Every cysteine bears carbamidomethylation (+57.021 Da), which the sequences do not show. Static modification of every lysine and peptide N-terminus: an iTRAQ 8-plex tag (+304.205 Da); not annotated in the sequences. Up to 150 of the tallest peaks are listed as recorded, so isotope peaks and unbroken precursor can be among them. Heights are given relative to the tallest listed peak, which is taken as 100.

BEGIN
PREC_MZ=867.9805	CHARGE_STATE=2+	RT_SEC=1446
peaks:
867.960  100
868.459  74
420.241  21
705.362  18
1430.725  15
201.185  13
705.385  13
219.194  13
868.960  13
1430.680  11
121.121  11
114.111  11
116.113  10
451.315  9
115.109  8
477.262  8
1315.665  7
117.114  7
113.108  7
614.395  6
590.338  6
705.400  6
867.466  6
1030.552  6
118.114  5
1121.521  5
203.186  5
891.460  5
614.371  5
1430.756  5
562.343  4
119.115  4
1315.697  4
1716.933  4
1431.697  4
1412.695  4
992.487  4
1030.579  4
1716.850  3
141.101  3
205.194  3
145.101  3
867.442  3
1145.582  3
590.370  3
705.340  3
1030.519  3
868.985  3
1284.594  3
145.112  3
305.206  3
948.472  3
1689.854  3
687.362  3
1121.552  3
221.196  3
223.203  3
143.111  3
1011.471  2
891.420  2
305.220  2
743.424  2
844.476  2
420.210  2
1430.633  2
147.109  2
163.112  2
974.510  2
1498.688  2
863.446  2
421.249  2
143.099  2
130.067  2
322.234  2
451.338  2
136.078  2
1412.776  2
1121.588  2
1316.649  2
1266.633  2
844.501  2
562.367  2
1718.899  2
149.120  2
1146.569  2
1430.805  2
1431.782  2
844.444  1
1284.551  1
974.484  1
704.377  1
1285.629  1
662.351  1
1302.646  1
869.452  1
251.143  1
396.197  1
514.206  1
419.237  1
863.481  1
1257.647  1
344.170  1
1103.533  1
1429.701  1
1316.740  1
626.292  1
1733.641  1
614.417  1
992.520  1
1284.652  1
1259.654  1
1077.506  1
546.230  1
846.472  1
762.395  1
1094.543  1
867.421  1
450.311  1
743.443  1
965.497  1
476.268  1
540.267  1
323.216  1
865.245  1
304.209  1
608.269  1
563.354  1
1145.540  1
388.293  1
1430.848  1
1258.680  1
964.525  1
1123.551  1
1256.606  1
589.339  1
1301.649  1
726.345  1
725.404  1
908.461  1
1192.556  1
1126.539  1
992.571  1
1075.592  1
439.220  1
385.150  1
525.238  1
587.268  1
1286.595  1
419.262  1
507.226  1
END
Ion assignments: y1 +K (451.315), y2 +Y (614.371), y3 +E (743.424), y4 +T (844.476), y5 +W (1030.552), y6 +D (1145.582), y7 +I (1258.680), y8 +G (1315.697), b1 +D (420.241), b2 +G (477.262), b3 +I (590.338), b4 +D (705.362), b5 +W (891.460), b6 +T (992.487), b7 +E (1121.552), b8 +Y (1284.594), y3-H2O (725.404), b4-H2O (687.362), b6-H2O (974.484), b7-H2O (1103.533), a3 (562.343), a8 (1256.606), parent++ (867.960), immonium Y (136.078), tag reporter (113.108), tag reporter (114.111), tag reporter (115.109), tag reporter (116.113), tag reporter (117.114), tag reporter (118.114), tag reporter (119.115), tag reporter (121.121), parent++ iso1 (868.459), parent++ iso2 (868.960)
Suggested sequence: DGIDWTEYK 99%
Chemical formula: C65[13C]14H119N17[15N]2O24 | Error: +21.8 ppm | Cleavages seen: 8 of 8 | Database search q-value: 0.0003 | Source protein: Ferredoxin--NADP reductase, chloroplastic (Ahy_Scaffold1g107112, A0A444WUG6) | Protein positions: 341-349 | Neutral mass: 1733.946 Da | Residues whose order the peaks leave open: none

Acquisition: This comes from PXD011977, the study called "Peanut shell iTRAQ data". The origin of the sample is Arachis hypogaea. Conditions of this sample: run type: fraction series; material: shell; extract: high-pH reversed-phase peptide fraction; itraq channels: mixed treatment conditions. Proteins were digested with trypsin. The instrument in this experiment was TripleTOF 5600.